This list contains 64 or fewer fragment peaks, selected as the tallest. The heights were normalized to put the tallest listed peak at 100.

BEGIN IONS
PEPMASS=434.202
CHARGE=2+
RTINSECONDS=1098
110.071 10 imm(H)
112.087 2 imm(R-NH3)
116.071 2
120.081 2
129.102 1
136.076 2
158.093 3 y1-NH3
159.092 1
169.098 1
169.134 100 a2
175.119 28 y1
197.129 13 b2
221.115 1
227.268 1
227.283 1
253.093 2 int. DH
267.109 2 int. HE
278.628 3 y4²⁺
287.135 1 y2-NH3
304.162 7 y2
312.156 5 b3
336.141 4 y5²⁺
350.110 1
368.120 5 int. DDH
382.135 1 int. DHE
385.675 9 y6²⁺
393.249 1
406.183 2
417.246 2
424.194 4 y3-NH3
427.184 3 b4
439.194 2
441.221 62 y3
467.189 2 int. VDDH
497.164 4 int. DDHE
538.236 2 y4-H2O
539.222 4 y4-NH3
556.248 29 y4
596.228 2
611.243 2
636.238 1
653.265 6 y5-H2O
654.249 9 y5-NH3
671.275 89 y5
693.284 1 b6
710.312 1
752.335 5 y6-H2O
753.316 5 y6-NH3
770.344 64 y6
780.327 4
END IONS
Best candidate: PVDDHER (confident, 99%)
Elemental formula: C35H54N12O14
Bonds covered: 6 of 6
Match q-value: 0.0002
Precursor neutral mass: 866.389 Da
Termini: one end was not made by the enzyme

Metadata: Protease: trypsin. MS2 fragmentation method: HCD.